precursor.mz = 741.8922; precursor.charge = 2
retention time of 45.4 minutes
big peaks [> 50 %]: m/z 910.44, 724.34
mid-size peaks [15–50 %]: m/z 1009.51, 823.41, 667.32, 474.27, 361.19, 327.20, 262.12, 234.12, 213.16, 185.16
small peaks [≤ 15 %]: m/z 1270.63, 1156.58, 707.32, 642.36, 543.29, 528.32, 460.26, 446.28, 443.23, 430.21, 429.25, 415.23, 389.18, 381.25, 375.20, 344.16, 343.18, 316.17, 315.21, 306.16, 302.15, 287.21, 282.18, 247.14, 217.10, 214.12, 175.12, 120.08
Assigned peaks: 175.12 is y1, 306.16 is y2, 667.32 is y5, 724.34 is y6, 823.41 is y7, 910.44 is y8, 1009.51 is y9, 1156.58 is y10, 1270.63 is y11, 213.16 is b2, 327.20 is b3, 474.27 is b4, 707.32 is y6-NH3, 642.36 is b6-H2O, 185.16 is a2, 446.28 is a4, 214.12 is VN internal, 234.12 is NF-CO internal, 247.14 is FV internal, 262.12 is NF internal, 361.19 is VNF internal, 460.26 is VNFV internal, 120.08 is imm F
ID: IVNFVSVGPTYMR
Confidence: 99%
Molecular formula: C68H107N17O18S
Matched intensity: 85%
From protein: Interleukin-4 receptor subunit alpha (IL4R, P24394)
Position in protein: 811-823
Species: Homo sapiens
Order not fixed by the main ion series: I1-V2, P9-Y11

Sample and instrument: Organism of origin: Homo sapiens. Peptides were generated by digestion with trypsin. The peptide ions were fragmented by HCD.